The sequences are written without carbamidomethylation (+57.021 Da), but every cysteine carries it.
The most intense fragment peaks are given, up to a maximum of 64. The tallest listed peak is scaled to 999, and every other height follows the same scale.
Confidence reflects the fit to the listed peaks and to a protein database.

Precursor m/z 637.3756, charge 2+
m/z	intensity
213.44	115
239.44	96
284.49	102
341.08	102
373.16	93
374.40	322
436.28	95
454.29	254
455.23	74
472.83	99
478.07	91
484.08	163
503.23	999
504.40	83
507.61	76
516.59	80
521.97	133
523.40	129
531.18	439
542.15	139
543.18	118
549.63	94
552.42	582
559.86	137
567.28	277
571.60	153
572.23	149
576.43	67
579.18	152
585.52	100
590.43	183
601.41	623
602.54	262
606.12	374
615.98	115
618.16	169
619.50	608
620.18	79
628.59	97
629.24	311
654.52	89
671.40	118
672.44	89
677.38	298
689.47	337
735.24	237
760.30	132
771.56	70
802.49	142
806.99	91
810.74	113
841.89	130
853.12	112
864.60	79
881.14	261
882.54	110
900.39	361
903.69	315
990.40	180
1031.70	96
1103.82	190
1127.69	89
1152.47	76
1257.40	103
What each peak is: y3 +NLK 374.40, y4 +E 503.23, y6 +SV 689.47, y7 +L 802.49, y8 +T 903.69, y10 +IS 1103.82, y10(2+) 552.42, b3 +AVI 284.49, b6 +STL 585.52, b8 +SV 771.56, b9 +E 900.39, b11 +NL 1127.69, y6-H2O 671.40, b5-H2O 454.29, b7-H2O 654.52, b9-H2O 882.54, precursor-H2O(2+) 628.59, b5-H2O M+1 455.23, y4 M+1 504.40
Ranking:
1) AVISTLSVENLK	0.99
Elemental formula: C56H100N14O19
Intensity explained: 36%
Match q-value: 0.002
Source protein: Peptide hydrolase (M408DRAFT_73840, A0A0C3B2S6)
Neutral mass: 1272.737 Da
Stretches of unproven order: A1-V2, S7-V8, N10-L11

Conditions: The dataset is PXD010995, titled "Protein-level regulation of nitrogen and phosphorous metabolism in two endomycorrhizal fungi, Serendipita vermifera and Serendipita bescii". This sample is of Serendipita vermifera MAFF 305830 origin. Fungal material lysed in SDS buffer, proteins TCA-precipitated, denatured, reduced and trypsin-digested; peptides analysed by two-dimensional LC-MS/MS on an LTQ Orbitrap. Conditions of this sample: method: 2D LC-MS/MS, LTQ Orbitrap. The protease here was trypsin. Fragment tolerance: 0.5 m/z.